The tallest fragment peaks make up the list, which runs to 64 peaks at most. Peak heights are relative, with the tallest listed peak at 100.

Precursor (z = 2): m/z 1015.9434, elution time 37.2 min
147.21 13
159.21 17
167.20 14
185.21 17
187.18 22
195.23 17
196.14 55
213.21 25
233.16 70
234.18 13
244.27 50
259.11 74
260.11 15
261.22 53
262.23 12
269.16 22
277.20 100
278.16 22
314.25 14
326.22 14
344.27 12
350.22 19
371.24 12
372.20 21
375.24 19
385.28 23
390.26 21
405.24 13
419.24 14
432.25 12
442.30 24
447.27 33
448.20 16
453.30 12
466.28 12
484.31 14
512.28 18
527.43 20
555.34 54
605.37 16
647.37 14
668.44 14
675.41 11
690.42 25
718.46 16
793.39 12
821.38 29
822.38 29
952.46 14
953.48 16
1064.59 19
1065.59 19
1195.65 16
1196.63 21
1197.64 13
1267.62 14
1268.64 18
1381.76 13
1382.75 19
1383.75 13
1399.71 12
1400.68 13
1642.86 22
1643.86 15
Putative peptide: EM(ox)LPYWMSSSQYHMPK, probability 0.99
PTMs: oxidation on M2
Elemental formula: C91H131N21O26S3
Mass error: -0.7 ppm
Explained intensity: 30%
Bond coverage: 10 of 15
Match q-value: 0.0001
Protein match: Hexamerin 70c (Hex70c, A0A8U1C2Y4)
Species: Apis mellifera
Precursor neutral mass: 2029.872 Da
Ions assigned:
* 147.21 = y1
* 159.21 = W immonium
* 244.27 = y2
* 259.11 = b2-18
* 277.20 = b2
* 372.20 = b3-18
* 375.24 = y3
* 390.26 = b3
* 512.28 = y4
* 675.41 = y5
* 821.38 = y13^2
* 1064.59 = y9
* 1195.65 = y10
* 1381.76 = y11

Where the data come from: The sample derives from Apis mellifera. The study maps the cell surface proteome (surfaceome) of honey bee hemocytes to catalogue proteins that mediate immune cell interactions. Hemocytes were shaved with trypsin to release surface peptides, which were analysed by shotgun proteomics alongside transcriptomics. Recorded for this sample: material: hemocytes; extract: cell-surface tryptic shaving peptides. Digestion was done with trypsin. Fragmentation by HCD; spectra measured on Orbitrap Exploris 240. Low-resolution MS/MS; allow 0.5 m/z on fragment masses.